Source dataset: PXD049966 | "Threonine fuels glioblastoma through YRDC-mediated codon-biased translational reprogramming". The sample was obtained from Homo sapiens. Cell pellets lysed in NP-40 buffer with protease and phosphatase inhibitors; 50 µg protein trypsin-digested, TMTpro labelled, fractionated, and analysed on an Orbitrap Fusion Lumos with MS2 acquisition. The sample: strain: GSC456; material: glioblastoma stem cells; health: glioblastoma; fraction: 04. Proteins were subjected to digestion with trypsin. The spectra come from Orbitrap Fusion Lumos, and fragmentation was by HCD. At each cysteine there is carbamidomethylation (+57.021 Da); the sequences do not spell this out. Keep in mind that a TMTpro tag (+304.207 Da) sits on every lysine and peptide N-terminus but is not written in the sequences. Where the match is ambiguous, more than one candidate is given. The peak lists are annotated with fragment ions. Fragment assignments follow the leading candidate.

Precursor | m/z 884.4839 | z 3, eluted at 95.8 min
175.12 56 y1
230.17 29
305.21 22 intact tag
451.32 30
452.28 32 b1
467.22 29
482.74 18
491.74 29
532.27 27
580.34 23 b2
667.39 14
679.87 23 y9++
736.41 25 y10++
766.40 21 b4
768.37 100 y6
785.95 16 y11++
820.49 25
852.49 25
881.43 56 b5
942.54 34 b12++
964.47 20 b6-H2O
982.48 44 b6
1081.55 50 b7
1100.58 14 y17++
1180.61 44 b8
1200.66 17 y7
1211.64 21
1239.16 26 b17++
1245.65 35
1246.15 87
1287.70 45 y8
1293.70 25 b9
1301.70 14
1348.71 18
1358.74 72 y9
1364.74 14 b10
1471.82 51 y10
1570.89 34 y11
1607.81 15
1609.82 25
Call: FQGEDTVVIASKPYAFDR
P(correct): 99%
Modified residues: only the fixed ones | Formula: C109[13C]14H189N25[15N]4O35 | Monoisotopic mass: 2650.4252 Da | Error: +1.8 ppm | Cleavages seen: 12 of 17 | Protein match: Kinesin-1 heavy chain (KIF5B, P33176) | Observed mass: 2650.430 Da